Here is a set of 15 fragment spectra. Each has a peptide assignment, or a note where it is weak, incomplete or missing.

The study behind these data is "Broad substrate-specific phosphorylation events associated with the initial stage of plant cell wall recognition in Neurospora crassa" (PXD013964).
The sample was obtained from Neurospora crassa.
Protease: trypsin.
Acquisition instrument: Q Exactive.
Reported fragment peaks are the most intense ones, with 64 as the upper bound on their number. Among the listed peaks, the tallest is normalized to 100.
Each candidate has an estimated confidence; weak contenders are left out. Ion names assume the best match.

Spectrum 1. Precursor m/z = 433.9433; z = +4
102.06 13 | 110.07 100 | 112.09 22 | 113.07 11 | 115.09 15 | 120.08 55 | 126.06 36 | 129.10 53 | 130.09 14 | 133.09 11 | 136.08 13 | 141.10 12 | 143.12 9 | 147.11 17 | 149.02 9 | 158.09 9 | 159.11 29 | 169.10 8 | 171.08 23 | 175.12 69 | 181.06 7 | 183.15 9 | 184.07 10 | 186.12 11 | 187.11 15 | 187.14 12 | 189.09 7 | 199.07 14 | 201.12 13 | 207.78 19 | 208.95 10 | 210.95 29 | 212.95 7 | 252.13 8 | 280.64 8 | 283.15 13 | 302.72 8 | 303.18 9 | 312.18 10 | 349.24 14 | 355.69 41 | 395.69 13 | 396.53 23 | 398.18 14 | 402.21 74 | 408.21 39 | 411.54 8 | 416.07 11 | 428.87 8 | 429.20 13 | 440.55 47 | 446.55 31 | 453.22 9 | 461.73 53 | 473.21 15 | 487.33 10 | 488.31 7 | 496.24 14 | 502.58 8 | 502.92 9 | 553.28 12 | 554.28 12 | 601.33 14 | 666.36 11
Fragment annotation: 175.12 [y1]; 303.18 [y2]; 554.28 [y4]; 355.69 [y5++]; 461.73 [y7++]; 473.21 [y11+++]; 158.09 [y1-NH3]; 453.22 [y7-NH3++]; 496.24 [y8-H3PO4++]; 199.07 [b2-H2O]; 102.06 [a1]; 189.09 [a2]; 408.21 [RNH internal]; 110.07 [immonium H]; 112.09 [immonium R-NH3]
Peptide: ESVDGRS[Phospho]PDRNHQR 80%; ES[Phospho]VDGRSPDRNHQR 20%
Same sequence; the site is what is uncertain.
Taxon: Neurospora crassa | Precursor neutral mass: 1731.744 Da

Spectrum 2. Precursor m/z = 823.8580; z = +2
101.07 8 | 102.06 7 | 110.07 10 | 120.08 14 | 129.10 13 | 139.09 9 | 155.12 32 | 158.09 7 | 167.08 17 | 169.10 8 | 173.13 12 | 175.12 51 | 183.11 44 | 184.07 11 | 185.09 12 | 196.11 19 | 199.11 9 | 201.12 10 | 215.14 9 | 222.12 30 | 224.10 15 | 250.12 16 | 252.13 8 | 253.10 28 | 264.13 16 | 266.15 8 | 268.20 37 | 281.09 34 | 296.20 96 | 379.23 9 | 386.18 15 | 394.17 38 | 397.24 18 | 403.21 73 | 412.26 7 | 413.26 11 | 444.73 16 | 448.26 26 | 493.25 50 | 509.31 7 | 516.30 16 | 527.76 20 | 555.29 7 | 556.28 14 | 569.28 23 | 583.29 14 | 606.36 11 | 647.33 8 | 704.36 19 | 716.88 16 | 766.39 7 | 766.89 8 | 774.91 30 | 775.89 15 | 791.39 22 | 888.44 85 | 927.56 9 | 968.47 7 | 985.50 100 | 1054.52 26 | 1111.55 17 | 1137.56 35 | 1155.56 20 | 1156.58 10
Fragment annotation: 175.12 [y1]; 403.21 [y3]; 516.30 [y4]; 647.33 [y5]; 704.36 [y6]; 791.39 [y7]; 888.44 [y8]; 444.73 [y8++]; 985.50 [y9]; 493.25 [y9++]; 281.09 [b2]; 394.17 [b3]; 158.09 [y1-NH3]; 386.18 [y3-NH3]; 968.47 [y9-NH3]; 1054.52 [y10-H3PO4]; 527.76 [y10-H3PO4++]; 1155.56 [y11-H3PO4]; 183.11 [b2-H3PO4]; 296.20 [b3-H3PO4]; 397.24 [b4-H3PO4]; 253.10 [a2]; 167.08 [PS-H2O internal]; 185.09 [PS internal]; 215.14 [LT internal]; 583.29 [PPSGML internal]
Peptide: S[Phospho]LLTS[Phospho]PPSGMLPMR 99%
Taxon: Neurospora crassa | Precursor neutral mass: 1645.701 Da

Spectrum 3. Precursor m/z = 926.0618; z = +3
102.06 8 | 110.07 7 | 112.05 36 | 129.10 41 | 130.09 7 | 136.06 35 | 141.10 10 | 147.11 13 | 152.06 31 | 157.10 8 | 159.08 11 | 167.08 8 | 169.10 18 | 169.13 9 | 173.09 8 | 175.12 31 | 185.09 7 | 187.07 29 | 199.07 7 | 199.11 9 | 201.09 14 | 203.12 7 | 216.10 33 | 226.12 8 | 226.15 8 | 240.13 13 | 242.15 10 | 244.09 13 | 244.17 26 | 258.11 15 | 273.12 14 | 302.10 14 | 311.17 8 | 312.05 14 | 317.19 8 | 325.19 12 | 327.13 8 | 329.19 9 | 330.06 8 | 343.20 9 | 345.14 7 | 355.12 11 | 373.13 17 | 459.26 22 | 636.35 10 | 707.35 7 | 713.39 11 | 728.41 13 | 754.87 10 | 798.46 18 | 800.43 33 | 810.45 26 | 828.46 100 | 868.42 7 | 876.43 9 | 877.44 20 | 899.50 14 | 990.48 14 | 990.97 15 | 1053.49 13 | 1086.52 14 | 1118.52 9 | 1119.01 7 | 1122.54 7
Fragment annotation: 175.12 [y1]; 317.19 [y3]; 713.39 [y7]; 800.43 [y8]; 899.50 [y9]; 754.87 [y16++]; 877.44 [y19++]; 990.48 [y21++]; 187.07 [b2]; 244.09 [b3]; 373.13 [b4]; 868.42 [y19-H2O++]; 1053.49 [y23-H3PO4++]; 355.12 [b4-H2O]; 159.08 [a2]; 216.10 [a3]; 345.14 [a4]; 258.11 [GEA internal]; 302.10 [DGE internal]; 102.06 [immonium E]; 110.07 [immonium H]
Peptide: ADGEAEGS[Phospho]PESSASGSGPSHVSGPEIAAR 75%; ADGEAEGSPES[Phospho]SASGSGPSHVSGPEIAAR 5%; ADGEAEGSPESS[Phospho]ASGSGPSHVSGPEIAAR 5%; another sequence or form 15%
Same sequence; the site is what is uncertain.
Taxon: Neurospora crassa | Precursor neutral mass: 2775.164 Da

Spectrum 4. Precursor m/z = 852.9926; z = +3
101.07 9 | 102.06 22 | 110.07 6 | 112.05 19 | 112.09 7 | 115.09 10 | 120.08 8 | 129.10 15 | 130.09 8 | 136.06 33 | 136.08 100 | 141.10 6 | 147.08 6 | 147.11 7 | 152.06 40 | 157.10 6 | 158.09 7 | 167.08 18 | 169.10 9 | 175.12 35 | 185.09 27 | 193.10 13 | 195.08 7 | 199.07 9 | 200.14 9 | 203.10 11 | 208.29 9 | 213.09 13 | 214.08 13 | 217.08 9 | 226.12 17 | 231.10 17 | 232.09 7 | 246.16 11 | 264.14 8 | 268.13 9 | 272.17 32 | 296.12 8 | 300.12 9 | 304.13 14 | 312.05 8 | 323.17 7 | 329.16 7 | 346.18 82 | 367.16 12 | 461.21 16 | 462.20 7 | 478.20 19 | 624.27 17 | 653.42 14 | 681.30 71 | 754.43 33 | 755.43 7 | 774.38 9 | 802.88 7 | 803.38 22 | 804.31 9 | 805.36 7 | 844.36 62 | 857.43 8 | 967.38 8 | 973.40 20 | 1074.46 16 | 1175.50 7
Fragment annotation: 175.12 [y1]; 346.18 [y3]; 461.21 [y4]; 624.27 [y5]; 681.30 [y6]; 844.36 [y7]; 973.40 [y8]; 1074.46 [y9]; 1175.50 [y10]; 232.09 [b3]; 158.09 [y1-NH3]; 329.16 [y3-NH3]; 304.13 [y5-NH3++]; 214.08 [b3-H2O]; 478.20 [b5-H3PO4]; 804.31 [b9-H3PO4]; 967.38 [b10-H3PO4]; 147.08 [a2]; 185.09 [PD-CO internal]; 199.07 [SE-H2O internal]; 203.10 [TT internal]; 213.09 [PD internal]; 217.08 [SE internal]; 231.10 [ET internal]; 102.06 [immonium E]; 112.09 [immonium R-NH3]; 136.08 [immonium Y]
Peptide: SSGYT[Phospho]PDGGYSETTTEYGYDGNR 70%; SSGYTPDGGYS[Phospho]ETTTEYGYDGNR 5%; S[Phospho]SGYTPDGGYSETTTEYGYDGNR 5%; SS[Phospho]GYTPDGGYSETTTEYGYDGNR 5%
Same sequence; the site is what is uncertain.
Taxon: Neurospora crassa | Precursor neutral mass: 2555.956 Da

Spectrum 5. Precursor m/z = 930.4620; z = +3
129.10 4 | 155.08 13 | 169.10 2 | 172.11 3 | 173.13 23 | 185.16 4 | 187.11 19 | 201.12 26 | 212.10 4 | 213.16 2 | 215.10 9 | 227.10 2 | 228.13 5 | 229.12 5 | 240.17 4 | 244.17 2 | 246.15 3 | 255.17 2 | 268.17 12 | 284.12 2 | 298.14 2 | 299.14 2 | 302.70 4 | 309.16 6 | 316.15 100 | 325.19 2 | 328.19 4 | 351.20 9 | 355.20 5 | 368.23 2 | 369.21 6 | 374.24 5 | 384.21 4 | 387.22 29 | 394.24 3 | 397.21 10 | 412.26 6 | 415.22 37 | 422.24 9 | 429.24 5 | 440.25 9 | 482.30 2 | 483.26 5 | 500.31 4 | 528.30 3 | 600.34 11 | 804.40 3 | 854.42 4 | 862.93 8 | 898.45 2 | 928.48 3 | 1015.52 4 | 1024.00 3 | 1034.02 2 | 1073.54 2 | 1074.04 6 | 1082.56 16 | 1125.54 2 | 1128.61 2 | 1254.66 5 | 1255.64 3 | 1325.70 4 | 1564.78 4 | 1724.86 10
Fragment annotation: 246.15 [y2]; 374.24 [y3]; 600.34 [y5]; 928.48 [y8]; 1015.52 [y9]; 1128.61 [y10]; 201.12 [b2]; 316.15 [b3]; 415.22 [b4]; 528.30 [b5]; 228.13 [y2-H2O]; 229.12 [y2-NH3]; 1254.66 [y12-H3PO4]; 1724.86 [y17-H3PO4]; 862.93 [y17-H3PO4++]; 898.45 [y18-H3PO4++]; 1034.02 [y21-H3PO4++]; 1082.56 [y22-H3PO4++]; 298.14 [b3-H2O]; 397.21 [b4-H2O]; 173.13 [a2]; 387.22 [a4]; 500.31 [a5]; 155.08 [PG internal]; 169.10 [AP internal]; 185.16 [VI-CO internal]; 187.11 [DV-CO internal]; 212.10 [PN internal]; 213.16 [VI internal]; 215.10 [DV internal]; 227.10 [PE internal]; 268.17 [IPG internal]; 299.14 [PNS internal]; 328.19 [LDV internal]; 355.20 [PEK internal]; 369.21 [PGLT internal]; 440.25 [PGLTA internal]
Peptide: SLDVIPGLTAPNSTAGS[Phospho]ISGRDPEKQV 70%; SLDVIPGLTAPNS[Phospho]TAGSISGRDPEKQV 20%; SLDVIPGLTAPNST[Phospho]AGSISGRDPEKQV 10%
Same sequence; the site is what is uncertain.
Taxon: Neurospora crassa | Precursor neutral mass: 2788.364 Da

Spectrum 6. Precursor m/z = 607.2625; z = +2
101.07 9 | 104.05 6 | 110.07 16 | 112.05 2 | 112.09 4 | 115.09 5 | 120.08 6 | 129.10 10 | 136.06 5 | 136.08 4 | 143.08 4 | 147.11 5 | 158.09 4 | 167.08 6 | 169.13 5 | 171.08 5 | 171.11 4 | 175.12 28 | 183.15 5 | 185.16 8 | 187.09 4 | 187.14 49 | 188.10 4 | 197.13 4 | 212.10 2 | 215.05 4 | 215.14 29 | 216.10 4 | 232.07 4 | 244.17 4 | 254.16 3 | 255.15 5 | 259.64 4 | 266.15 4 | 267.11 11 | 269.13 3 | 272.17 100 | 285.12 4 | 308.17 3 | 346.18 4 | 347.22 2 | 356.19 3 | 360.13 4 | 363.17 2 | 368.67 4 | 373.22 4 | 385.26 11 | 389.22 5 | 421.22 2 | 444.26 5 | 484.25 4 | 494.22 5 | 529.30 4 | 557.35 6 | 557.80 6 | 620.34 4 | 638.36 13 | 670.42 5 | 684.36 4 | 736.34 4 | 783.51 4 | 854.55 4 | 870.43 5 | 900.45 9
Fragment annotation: 175.12 [y1]; 272.17 [y2]; 484.25 [y4]; 684.36 [y6]; 216.10 [b2]; 158.09 [y1-NH3]; 254.16 [y2-H2O]; 255.15 [y2-NH3]; 900.45 [y8-H3PO4]; 285.12 [b3-H3PO4]; 188.10 [a2]; 112.09 [immonium R-NH3]; 120.08 [immonium F]
Peptide: NTS[Phospho]FSIPDPR 85%; another sequence or form 15%
Taxon: Neurospora crassa | Precursor neutral mass: 1212.510 Da

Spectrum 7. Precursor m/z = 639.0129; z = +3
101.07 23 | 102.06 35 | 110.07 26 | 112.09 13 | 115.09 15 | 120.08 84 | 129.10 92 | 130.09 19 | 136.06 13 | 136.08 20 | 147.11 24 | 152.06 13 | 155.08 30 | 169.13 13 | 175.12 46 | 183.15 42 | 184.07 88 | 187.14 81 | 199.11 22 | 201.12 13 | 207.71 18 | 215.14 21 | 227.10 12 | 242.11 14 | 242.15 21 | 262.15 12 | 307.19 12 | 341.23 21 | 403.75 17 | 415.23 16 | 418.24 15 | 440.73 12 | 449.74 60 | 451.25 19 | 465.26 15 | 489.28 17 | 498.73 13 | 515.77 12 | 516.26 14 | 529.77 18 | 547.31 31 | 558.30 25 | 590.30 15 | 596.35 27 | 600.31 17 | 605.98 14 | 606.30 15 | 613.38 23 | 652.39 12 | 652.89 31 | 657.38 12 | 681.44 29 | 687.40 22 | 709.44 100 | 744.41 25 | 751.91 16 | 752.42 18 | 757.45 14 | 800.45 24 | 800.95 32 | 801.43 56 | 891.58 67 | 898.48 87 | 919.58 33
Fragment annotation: 175.12 [y1]; 262.15 [y2]; 418.24 [y4]; 489.28 [y5]; 498.73 [y10++]; 341.23 [b3]; 596.35 [b6]; 709.44 [b7]; 403.75 [b8++]; 919.58 [b9]; 558.30 [y6-H3PO4]; 657.38 [y7-H3PO4]; 744.41 [y8-H3PO4]; 801.43 [y9-H3PO4]; 898.48 [y10-H3PO4]; 449.74 [y10-H3PO4++]; 681.44 [a7]; 891.58 [a9]; 242.11 [PGS internal]; 112.09 [immonium R-NH3]
Peptide: LARPTGLPLPGSVS[Phospho]AGVSR 98%
Taxon: Neurospora crassa | Precursor neutral mass: 1914.017 Da

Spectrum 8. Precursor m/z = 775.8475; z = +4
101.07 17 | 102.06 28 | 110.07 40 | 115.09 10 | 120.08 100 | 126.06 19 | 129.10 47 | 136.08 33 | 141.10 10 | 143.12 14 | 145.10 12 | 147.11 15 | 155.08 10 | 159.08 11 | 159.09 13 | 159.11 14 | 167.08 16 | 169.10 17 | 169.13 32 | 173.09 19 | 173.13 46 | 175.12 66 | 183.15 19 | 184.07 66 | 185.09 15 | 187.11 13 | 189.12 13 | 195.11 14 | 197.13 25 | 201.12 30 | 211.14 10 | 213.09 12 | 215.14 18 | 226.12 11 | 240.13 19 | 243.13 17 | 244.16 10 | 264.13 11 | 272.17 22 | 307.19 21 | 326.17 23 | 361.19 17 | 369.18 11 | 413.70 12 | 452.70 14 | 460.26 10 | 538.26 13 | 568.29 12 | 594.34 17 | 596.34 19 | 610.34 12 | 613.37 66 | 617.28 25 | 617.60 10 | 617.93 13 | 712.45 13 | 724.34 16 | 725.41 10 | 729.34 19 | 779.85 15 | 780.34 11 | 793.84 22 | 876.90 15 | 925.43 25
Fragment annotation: 175.12 [y1]; 538.26 [y4]; 724.34 [y5]; 617.60 [y15+++]; 243.13 [b2]; 729.34 [b7]; 779.85 [y13-H3PO4++]; 876.90 [y15-H3PO4++]; 925.43 [y16-H3PO4++]; 215.14 [a2]; 326.17 [PVE internal]; 102.06 [immonium E]; 110.07 [immonium H]; 120.08 [immonium F]; 136.08 [immonium Y]; 159.09 [immonium W]; 617.93 [y15+++ iso1]
Peptide: IEGTVNDPVEVPPPS[Phospho]PSHGSYHWTFDR 65%; IEGTVNDPVEVPPPSPS[Phospho]HGSYHWTFDR 15%; IEGTVNDPVEVPPPSPSHGS[Phospho]YHWTFDR 5%
Same sequence; the site is what is uncertain.
Taxon: Neurospora crassa | Precursor neutral mass: 3099.361 Da

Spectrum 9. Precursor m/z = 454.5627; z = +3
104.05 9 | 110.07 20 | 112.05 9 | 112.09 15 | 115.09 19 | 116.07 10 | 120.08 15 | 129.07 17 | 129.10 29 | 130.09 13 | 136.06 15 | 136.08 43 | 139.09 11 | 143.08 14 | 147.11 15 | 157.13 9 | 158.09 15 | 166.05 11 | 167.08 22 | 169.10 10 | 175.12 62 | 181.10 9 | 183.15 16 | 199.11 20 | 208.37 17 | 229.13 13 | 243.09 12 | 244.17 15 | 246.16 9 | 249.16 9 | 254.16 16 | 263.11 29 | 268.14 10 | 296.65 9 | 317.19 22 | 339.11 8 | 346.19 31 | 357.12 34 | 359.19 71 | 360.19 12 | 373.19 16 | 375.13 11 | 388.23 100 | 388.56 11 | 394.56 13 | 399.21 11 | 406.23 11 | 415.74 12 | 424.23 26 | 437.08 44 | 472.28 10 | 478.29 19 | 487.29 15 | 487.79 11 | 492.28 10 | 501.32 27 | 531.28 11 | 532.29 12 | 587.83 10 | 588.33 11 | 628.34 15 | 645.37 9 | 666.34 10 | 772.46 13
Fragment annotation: 175.12 [y1]; 246.16 [y2]; 317.19 [y3]; 388.23 [y4]; 501.32 [y5]; 129.07 [b2]; 399.21 [b5]; 229.13 [y2-NH3]; 666.34 [b8-H3PO4]; 158.09 [a3]; 112.09 [immonium R-NH3]
Peptide: AGGRGPTS[Phospho]PIAAAR 75%; AGGRGPT[Phospho]SPIAAAR 25%
Same sequence; the site is what is uncertain.
Taxon: Neurospora crassa | Precursor neutral mass: 1360.666 Da

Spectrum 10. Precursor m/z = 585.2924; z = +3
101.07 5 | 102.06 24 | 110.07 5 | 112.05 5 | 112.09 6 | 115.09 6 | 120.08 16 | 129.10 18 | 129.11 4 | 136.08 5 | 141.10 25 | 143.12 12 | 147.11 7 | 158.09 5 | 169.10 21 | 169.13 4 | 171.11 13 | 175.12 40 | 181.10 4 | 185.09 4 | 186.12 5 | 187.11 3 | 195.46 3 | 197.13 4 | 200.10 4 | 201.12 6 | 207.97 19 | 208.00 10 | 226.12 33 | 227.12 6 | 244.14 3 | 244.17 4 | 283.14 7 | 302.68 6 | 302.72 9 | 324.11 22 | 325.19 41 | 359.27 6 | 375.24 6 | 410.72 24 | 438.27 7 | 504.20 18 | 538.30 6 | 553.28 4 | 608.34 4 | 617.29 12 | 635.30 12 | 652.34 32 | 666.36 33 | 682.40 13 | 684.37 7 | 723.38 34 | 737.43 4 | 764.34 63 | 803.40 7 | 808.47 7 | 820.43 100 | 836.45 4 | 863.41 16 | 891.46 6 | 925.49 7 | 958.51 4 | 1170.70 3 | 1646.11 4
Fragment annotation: 175.12 [y1]; 375.24 [y3]; 538.30 [y4]; 652.34 [y5]; 723.38 [y6]; 820.43 [y7]; 410.72 [y7++]; 891.46 [y8]; 324.11 [b2]; 764.34 [b6]; 863.41 [b7]; 158.09 [y1-NH3]; 803.40 [y7-NH3]; 504.20 [b4-H2O]; 617.29 [b5-H2O]; 666.36 [b6-H3PO4]; 129.11 [a1]; 141.10 [AP-CO internal]; 143.12 [VA-CO internal]; 169.10 [AP internal]; 171.11 [VA internal]; 201.12 [SL internal]; 283.14 [PAN internal]; 102.06 [immonium E]; 112.09 [immonium R-NH3]; 136.08 [immonium Y]
Peptide: RS[Phospho]PTLEVAPANYSLR 95%; RSPT[Phospho]LEVAPANYSLR 5%
Same sequence; the site is what is uncertain.
Taxon: Neurospora crassa | Precursor neutral mass: 1752.855 Da

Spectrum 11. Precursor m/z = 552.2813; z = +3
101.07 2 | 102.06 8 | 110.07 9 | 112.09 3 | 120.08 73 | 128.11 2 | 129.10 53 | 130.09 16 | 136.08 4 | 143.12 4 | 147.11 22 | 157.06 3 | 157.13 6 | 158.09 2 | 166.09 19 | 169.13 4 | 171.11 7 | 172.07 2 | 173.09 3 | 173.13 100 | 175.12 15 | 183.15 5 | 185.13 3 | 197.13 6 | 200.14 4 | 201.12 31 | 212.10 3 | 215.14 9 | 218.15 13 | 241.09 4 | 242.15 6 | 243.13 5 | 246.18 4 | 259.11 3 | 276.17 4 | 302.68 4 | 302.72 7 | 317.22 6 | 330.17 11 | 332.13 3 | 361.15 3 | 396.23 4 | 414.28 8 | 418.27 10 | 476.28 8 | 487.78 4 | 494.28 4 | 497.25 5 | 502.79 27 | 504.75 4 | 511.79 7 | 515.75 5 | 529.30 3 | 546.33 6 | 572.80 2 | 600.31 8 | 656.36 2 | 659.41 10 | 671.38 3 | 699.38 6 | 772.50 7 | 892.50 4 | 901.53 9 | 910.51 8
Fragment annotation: 147.11 [y1]; 218.15 [y2]; 317.22 [y3]; 414.28 [y4]; 504.75 [y9++]; 171.11 [b2]; 494.28 [b9++]; 129.10 [y1-H2O]; 130.09 [y1-NH3]; 200.14 [y2-H2O]; 201.12 [y2-NH3]; 242.15 [y5-H3PO4++]; 910.51 [y9-H3PO4]; 143.12 [a2]; 241.09 [GNS-H2O internal]; 259.11 [GNS internal]; 112.09 [immonium R-NH3]; 120.08 [immonium F]
Peptide: LGNSFKPSRSS[Phospho]PVAK 75%; LGNSFKPSRS[Phospho]SPVAK 15%; LGNSFKPS[Phospho]RSSPVAK 5%
Same sequence; the site is what is uncertain.
Taxon: Neurospora crassa | Precursor neutral mass: 1653.822 Da

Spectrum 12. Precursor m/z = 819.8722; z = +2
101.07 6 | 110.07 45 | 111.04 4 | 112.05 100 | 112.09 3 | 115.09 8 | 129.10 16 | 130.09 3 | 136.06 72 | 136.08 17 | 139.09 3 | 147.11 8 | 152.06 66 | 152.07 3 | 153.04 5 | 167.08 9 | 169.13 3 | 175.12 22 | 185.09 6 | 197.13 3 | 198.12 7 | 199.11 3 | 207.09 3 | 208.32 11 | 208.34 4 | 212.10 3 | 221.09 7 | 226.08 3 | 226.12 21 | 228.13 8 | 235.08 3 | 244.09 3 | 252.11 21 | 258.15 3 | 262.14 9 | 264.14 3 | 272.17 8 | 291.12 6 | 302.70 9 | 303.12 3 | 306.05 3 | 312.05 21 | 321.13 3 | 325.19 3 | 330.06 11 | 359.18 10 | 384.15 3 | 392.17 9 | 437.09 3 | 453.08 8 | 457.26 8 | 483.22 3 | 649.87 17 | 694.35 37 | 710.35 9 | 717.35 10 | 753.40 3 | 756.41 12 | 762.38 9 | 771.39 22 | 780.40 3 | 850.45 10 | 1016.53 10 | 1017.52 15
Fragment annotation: 147.11 [y1]; 262.14 [y2]; 850.45 [y8]; 252.11 [b2]; 129.10 [y1-H2O]; 130.09 [y1-NH3]; 762.38 [y7-NH3]; 235.08 [b2-NH3]; 321.13 [b3-H3PO4]; 392.17 [b4-H3PO4]; 110.07 [immonium H]
Peptide: HNS[Phospho]APTTATTTTLDK 65%; HNSAPTT[Phospho]ATTTTLDK 15%; HNSAPT[Phospho]TATTTTLDK 5%; another sequence or form 15%
Same sequence; the site is what is uncertain.
Taxon: Neurospora crassa | Precursor neutral mass: 1637.730 Da

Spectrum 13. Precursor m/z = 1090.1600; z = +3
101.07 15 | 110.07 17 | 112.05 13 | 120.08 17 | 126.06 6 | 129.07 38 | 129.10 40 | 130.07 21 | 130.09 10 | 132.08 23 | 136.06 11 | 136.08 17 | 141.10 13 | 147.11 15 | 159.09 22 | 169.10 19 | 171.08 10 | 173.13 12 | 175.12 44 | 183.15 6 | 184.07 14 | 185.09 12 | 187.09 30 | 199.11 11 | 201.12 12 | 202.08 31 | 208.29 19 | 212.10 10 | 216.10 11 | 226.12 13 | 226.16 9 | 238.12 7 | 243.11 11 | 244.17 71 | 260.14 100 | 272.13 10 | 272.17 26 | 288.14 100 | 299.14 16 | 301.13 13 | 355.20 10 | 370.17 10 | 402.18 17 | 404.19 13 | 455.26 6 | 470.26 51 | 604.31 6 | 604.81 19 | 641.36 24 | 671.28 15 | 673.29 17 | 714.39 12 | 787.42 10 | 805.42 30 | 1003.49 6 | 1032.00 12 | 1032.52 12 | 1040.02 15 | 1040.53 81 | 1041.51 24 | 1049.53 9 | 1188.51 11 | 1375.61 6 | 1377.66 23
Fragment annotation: 147.11 [y1]; 244.17 [y2]; 470.26 [y4]; 805.42 [y7]; 288.14 [b2]; 402.18 [b3]; 129.10 [y1-H2O]; 130.09 [y1-NH3]; 226.16 [y2-H2O]; 355.20 [y3-H2O]; 1003.49 [y9-H3PO4]; 1377.66 [y13-H3PO4]; 260.14 [a2]; 101.07 [immonium Q]; 110.07 [immonium H]; 159.09 [immonium W]
Peptide: TWNSSTGSNQNTSTTLLSTVSES[Phospho]PTHPEPK 65%; TWNSSTGSNQNTSTTLLSTVS[Phospho]ESPTHPEPK 10%; TWNSSTGSNQNTSTTLLS[Phospho]TVSESPTHPEPK 5%; another sequence or form 20%
Same sequence; the site is what is uncertain.
Taxon: Neurospora crassa | Precursor neutral mass: 3267.458 Da

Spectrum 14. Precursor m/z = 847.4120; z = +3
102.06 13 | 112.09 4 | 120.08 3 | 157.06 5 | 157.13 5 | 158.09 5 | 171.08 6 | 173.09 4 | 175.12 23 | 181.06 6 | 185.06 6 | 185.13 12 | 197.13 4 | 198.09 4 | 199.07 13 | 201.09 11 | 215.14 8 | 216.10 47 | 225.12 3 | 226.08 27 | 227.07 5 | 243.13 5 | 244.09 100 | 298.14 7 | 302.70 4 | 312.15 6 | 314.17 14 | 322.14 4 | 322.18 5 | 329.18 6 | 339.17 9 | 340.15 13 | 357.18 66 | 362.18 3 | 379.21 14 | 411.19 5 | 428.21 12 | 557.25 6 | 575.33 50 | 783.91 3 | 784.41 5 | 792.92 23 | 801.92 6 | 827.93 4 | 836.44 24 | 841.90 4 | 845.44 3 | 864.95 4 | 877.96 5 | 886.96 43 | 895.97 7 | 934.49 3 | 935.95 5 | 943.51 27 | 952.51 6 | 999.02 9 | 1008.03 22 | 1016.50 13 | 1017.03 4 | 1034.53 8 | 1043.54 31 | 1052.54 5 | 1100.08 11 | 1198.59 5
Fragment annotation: 175.12 [y1]; 379.21 [y3]; 575.33 [y5]; 841.90 [y15++]; 935.95 [y17++]; 244.09 [b2]; 357.18 [b3]; 428.21 [b4]; 158.09 [y1-NH3]; 362.18 [y3-NH3]; 1016.50 [y10-H3PO4]; 792.92 [y15-H3PO4++]; 836.44 [y16-H3PO4++]; 886.96 [y17-H3PO4++]; 943.51 [y18-H3PO4++]; 1008.03 [y19-H3PO4++]; 1043.54 [y20-H3PO4++]; 1100.08 [y21-H3PO4++]; 226.08 [b2-H2O]; 227.07 [b2-NH3]; 339.17 [b3-H2O]; 340.15 [b3-NH3]; 411.19 [b4-NH3]; 216.10 [a2]; 329.18 [a3]; 157.13 [LA-CO internal]; 173.09 [AE-CO internal]; 185.13 [LA internal]; 197.13 [PV internal]; 201.09 [AE internal]; 215.14 [LT internal]; 225.12 [EL-H2O internal]; 243.13 [EL internal]; 314.17 [ELA internal]; 102.06 [immonium E]; 112.09 [immonium R-NH3]; 120.08 [immonium F]
Peptide: NELAELTSPTLTRPGSMS[Phospho]PVGFR 85%; NELAELTSPTLTRPGS[Phospho]MSPVGFR 15%
Same sequence; the site is what is uncertain.
Taxon: Neurospora crassa | Precursor neutral mass: 2539.214 Da

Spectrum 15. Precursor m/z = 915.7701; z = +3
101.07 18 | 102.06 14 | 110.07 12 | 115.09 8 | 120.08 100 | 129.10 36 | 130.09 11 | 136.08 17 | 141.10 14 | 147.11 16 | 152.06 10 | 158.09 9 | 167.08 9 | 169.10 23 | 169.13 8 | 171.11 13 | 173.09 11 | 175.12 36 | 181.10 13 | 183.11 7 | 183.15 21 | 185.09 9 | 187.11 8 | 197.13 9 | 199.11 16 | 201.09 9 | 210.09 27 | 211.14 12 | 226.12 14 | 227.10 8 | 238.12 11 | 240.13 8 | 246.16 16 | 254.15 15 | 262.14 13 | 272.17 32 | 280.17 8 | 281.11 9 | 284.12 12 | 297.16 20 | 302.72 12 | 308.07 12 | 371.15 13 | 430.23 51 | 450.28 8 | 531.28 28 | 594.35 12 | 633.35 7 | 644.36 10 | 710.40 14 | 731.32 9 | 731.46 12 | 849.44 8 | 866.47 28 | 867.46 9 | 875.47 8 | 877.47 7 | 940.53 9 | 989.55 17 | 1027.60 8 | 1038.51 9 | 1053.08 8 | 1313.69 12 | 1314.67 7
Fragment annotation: 147.11 [y1]; 262.14 [y2]; 430.23 [y4]; 531.28 [y5]; 644.36 [y6]; 1313.69 [y12]; 129.10 [y1-H2O]; 130.09 [y1-NH3]; 308.07 [b3-H3PO4]; 731.32 [b7-H3PO4]; 1038.51 [b10-H3PO4]; 101.07 [immonium Q]
Peptide: T[Phospho]GS[Phospho]PLGRPPLPAQPTGDWLITPADK 90%
Taxon: Neurospora crassa | Precursor neutral mass: 2744.288 Da